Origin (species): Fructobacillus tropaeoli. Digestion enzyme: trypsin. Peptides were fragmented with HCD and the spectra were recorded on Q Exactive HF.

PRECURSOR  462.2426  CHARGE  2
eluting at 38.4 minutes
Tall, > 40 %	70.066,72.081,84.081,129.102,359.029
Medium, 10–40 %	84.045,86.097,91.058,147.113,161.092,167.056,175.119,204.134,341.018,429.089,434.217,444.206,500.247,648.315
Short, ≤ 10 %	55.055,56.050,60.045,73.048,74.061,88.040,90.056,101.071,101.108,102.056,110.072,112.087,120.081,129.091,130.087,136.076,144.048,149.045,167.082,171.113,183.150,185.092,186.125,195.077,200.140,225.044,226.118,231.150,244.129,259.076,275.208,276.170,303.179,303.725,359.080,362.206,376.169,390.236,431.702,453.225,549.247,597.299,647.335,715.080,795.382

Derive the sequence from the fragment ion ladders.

For the precursor at m/z 462.2426 in charge state 2+, the neutral mass is 922.471 Da.

y ladder, starting at 19.018 for water plus a proton, read from the C-terminus:
y1 175.119: +156.101 = R
y? 303.179: +128.060 = a gap (could be Q, or A + G, in either order)
y? 434.217: +131.038 = M
y? 549.247: +115.030 = D
y? 648.315: +99.068 = V
y? 795.382: +147.067 = F
Going from the last y ion to the whole peptide (MH+): 128.10 = K

Reading, N- to C-terminus: KFVDM(128.060 Da)R (unresolved stretches are given as masses).

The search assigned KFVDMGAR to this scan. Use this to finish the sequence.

GA weighs 128.059, for the gap of 128.060.
The whole peptide comes to 922.469 Da, against 922.471 measured.

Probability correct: 99%
What each peak is: {"84.08": "Imm-K-NH3", "72.08": "Imm-V", "434.22": "y4", "648.32": "y6", "175.12": "y1", "88.04": "Imm-D", "120.08": "Imm-F", "101.11": "a1", "549.25": "y5", "795.38": "y7", "276.17": "b2", "303.18": "y3", "112.09": "Imm-R-NH3"}